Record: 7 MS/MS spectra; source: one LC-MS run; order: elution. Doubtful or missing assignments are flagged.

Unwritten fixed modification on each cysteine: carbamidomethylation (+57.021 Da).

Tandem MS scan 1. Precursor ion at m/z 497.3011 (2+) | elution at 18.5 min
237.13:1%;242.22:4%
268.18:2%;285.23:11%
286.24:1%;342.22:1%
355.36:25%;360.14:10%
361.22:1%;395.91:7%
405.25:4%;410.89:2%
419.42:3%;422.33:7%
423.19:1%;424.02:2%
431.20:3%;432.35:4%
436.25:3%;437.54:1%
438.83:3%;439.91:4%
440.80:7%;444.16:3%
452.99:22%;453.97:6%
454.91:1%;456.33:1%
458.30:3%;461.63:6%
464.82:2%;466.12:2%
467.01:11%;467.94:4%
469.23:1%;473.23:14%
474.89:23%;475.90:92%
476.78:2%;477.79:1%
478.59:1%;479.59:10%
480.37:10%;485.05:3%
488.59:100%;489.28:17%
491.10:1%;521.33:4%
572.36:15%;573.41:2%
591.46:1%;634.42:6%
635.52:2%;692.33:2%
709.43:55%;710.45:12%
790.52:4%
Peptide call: IK[Carbamyl]HVLRNA
ID confidence: 70%
Alternatives: [Carbamyl]-IKHVLRNA 20%
Localization is not certain.
Taxon: Bacillus subtilis
Annotated peaks for the first candidate: b2-NH3 at 268.18, b2 at 285.23, y6²⁺ at 355.36, y3 at 360.14, y3+i at 361.22, b3-NH3 at 405.25, b3 at 422.33, b3+i at 423.19, y7²⁺ at 440.80, b7²⁺ at 452.99, y4 at 473.23, precursor-H2O²⁺ at 488.59, precursor-NH3²⁺ at 489.28, b4 at 521.33, y5 at 572.36, y5+i at 573.41, b5 at 634.42, b5+i at 635.52, y6 at 709.43, y6+i at 710.45, b6 at 790.52

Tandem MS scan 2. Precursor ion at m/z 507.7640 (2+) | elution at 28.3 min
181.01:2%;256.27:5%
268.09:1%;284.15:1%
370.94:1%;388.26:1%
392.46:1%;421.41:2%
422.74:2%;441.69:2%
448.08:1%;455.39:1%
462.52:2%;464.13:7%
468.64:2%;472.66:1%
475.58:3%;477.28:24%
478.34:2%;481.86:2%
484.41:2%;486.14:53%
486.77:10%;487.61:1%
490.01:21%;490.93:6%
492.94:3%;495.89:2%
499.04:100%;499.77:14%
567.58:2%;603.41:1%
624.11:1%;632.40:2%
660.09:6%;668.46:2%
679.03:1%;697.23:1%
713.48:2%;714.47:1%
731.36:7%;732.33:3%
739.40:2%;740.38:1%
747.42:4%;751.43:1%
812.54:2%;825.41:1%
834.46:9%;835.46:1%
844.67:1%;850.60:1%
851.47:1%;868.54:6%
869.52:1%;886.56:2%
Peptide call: [Carbamyl]-HSGSITLEK
ID confidence: 90%
Alternatives: none in contention
Mods: carbamylation on the N-terminus; Taxon: Bacillus subtilis
Annotated peaks: b1 at 181.01, precursor-H2O²⁺ at 499.04, b7 at 739.40, b7+i at 740.38, y7 at 747.42, y8 at 834.46, y8+i at 835.46, b8 at 868.54, b8+i at 869.52

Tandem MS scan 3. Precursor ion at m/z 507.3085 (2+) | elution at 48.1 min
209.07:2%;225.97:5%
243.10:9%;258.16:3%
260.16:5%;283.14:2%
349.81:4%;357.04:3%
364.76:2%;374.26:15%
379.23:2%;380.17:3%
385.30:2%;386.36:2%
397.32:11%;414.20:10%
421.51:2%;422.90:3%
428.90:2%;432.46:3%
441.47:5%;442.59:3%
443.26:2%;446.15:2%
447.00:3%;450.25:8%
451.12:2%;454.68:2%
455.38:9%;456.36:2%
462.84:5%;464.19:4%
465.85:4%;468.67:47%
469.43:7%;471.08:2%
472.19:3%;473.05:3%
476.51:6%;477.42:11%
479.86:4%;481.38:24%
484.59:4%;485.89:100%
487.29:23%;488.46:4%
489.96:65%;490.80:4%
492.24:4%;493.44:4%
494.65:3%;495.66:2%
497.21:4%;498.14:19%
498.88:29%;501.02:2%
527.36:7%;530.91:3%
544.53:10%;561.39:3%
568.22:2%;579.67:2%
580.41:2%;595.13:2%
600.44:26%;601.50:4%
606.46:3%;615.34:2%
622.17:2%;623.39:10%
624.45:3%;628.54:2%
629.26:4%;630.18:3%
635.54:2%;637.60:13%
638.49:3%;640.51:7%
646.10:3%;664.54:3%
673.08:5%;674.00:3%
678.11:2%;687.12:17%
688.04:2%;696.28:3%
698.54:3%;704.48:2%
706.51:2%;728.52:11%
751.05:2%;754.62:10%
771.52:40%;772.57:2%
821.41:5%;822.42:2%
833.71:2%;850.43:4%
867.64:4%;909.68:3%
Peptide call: NQK[Carbamyl]IINLK
ID confidence: 85%
Alternatives: none of these 15%
Mods: carbamylation on K3; Taxon: Bacillus subtilis
Annotated peaks: b2 at 243.10, y2 at 260.16, y3 at 374.26, b3-NH3 at 397.32, b3 at 414.20, y4 at 487.29, y4+i at 488.46, precursor-H2O²⁺ at 498.14, b4 at 527.36, y5 at 600.44, y5+i at 601.50, b5-NH3 at 623.39, b5-NH3+i at 624.45, y6 at 771.52, y6+i at 772.57

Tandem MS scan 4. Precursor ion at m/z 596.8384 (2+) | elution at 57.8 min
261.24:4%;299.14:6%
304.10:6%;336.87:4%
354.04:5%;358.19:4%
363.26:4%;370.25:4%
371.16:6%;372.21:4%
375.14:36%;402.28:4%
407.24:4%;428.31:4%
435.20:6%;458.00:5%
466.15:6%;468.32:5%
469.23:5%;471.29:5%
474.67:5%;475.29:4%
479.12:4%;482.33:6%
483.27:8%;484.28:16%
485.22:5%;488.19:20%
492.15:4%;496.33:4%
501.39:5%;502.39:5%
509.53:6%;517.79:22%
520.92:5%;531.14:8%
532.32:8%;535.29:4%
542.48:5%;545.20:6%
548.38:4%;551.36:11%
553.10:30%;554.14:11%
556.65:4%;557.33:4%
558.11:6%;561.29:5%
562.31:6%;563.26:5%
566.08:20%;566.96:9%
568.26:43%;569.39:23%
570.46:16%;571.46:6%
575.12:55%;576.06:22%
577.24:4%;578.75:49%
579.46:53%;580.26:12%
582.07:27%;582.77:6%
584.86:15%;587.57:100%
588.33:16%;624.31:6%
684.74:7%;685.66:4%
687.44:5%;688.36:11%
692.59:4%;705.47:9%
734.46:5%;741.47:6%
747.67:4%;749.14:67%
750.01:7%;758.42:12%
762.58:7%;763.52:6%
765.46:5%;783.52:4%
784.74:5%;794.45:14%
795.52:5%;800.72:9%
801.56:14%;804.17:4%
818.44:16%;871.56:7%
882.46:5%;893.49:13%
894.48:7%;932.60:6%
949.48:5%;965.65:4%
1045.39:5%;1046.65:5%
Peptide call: GTYIK[Carbamyl]VLNNK
ID confidence: 85%
Alternatives: none of these 15%
Mods: carbamylation on K5; Taxon: Bacillus subtilis
Annotated peaks: y2 at 261.24, b3-H2O at 304.10, y3-NH3 at 358.19, y3 at 375.14, a4 at 407.24, b4 at 435.20, y4 at 488.19, y8²⁺ at 517.79, y9²⁺ at 568.26, precursor-H2O²⁺ at 587.57, b6-H2O at 687.44, b6-NH3 at 688.36, b6 at 705.47, y6 at 758.42, b7 at 818.44, y7 at 871.56

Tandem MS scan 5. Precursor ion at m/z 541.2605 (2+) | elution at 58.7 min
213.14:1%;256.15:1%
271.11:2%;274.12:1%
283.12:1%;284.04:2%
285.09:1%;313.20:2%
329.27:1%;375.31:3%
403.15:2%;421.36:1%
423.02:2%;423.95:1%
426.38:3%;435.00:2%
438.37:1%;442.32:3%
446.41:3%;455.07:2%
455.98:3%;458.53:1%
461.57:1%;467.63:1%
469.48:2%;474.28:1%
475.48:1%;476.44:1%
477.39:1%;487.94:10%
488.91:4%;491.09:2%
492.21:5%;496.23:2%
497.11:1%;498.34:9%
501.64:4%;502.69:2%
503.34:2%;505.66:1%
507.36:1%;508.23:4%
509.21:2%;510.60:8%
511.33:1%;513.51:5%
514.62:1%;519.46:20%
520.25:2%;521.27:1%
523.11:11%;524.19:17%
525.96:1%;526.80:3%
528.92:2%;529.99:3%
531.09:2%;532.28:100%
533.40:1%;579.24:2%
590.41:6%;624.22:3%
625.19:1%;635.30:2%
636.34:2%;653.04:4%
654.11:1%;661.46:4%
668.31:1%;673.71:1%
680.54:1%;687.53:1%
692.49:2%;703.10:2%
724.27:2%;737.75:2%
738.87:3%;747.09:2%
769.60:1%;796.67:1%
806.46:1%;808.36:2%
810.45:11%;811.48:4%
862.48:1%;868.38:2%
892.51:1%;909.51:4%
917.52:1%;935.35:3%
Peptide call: [Carbamyl]-ETFASQVEK
ID confidence: 85%
Alternatives: none of these 15%
Mods: carbamylation on the N-terminus; Taxon: Bacillus subtilis
Annotated peaks: y3 at 375.31, b4 at 492.21, precursor-H2O²⁺ at 532.28, y5 at 590.41, y6 at 661.46, y7 at 808.36, y8 at 909.51, b8 at 935.35

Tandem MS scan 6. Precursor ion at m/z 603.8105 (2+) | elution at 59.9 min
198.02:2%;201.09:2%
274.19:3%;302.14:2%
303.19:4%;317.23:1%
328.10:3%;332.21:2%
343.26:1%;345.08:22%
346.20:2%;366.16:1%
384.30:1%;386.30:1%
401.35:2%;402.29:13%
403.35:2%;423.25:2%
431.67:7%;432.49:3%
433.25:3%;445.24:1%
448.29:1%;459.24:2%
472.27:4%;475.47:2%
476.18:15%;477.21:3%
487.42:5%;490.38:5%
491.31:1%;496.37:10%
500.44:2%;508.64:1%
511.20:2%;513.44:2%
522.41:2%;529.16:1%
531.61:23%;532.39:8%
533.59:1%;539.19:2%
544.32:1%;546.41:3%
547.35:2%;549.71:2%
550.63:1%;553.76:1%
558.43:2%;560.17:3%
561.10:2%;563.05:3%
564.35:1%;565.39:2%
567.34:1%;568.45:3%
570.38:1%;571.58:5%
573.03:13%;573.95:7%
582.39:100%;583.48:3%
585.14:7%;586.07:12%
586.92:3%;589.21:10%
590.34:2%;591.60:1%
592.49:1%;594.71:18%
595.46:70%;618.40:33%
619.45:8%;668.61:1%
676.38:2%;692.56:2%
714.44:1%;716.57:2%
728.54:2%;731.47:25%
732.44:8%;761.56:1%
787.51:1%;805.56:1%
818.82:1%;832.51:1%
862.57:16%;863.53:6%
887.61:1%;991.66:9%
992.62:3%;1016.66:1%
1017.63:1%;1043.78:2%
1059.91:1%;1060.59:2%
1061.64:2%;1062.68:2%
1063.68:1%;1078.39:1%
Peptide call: [Carbamyl]-TAEMISEVRK
ID confidence: 90%
Alternatives: none in contention
Mods: carbamylation on the N-terminus; Taxon: Bacillus subtilis
Annotated peaks: b2-H2O at 198.02, y2 at 303.19, b3 at 345.08, y3 at 402.29, y3+i at 403.35, b4 at 476.18, b4+i at 477.21, y8²⁺ at 496.37, y4-H2O at 513.44, y4 or y9²⁺ at 531.61, b5 at 589.21, b5+i at 590.34, precursor-H2O²⁺ at 594.71, y5 at 618.40, y5+i at 619.45, b6 at 676.38, y6 at 731.47, y6+i at 732.44, y7 at 862.57, y7+i at 863.53, y8 at 991.66, y8+i at 992.62, b9 at 1060.59

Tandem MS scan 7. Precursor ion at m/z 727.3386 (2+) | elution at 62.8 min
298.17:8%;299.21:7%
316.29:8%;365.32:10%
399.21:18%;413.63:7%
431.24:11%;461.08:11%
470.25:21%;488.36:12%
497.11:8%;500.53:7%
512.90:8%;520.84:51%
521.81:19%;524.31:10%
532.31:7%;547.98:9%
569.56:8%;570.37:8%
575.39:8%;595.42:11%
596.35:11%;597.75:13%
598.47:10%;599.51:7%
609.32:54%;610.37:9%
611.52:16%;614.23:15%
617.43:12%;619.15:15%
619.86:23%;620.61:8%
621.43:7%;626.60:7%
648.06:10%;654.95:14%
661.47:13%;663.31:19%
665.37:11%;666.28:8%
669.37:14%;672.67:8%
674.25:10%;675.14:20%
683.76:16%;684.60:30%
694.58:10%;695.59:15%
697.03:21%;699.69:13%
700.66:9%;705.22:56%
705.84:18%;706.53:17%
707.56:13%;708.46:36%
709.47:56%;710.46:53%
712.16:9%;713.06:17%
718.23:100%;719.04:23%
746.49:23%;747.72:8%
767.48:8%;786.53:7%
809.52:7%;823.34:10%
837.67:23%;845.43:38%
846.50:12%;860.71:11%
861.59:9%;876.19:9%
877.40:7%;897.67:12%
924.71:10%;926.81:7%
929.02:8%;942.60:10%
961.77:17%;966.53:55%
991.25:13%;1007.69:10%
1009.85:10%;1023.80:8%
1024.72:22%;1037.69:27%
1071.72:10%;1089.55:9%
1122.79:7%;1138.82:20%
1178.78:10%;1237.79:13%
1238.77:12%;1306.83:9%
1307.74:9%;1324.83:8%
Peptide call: TDVTAEEVN[Deamidated]EAFK
ID confidence: 95%
Alternatives: none in contention
Mods: deamidation on N9; Taxon: Bacillus subtilis
Annotated peaks: b3-H2O at 298.17, b3 at 316.29, y3 at 365.32, b4-H2O at 399.21, b5-H2O at 470.25, b5 at 488.36, y5 at 609.32, y5+i at 610.37, b6 at 617.43, y6 at 708.46, precursor-H2O²⁺ at 718.23, b7 at 746.49, y7 at 837.67, b8 at 845.43, b8+i at 846.50, b9-H2O at 942.60, y8 at 966.53, y9 at 1037.69, b10 at 1089.55, y10 at 1138.82, y11 at 1237.79, y11+i at 1238.77, b12 at 1307.74

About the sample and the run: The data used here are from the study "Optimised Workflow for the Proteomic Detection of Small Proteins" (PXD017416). Species of origin: Bacillus subtilis subsp. subtilis str. 168. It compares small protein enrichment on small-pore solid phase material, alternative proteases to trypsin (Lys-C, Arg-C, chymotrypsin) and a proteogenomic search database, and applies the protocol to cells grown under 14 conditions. Cells sonicated; optional small-protein enrichment on 8.5 nm pore styrene-divinylbenzene resin; TCEP/iodoacetamide; digestion with trypsin, Lys-C or Arg-C (RapiGest in main experiment); C18 tips; nanoLC C18 20 cm; top20 CID on Orbitrap Elite or top10 HCD on Q Exactive. Sample details: strain: 168 trp+; material: cells; extract: Lys-C digest; method: LTQ Orbitrap Elite, CID. The peptides result from digestion with trypsin. Fragmentation was carried out by CID. Fragment tolerance: 0.5 m/z.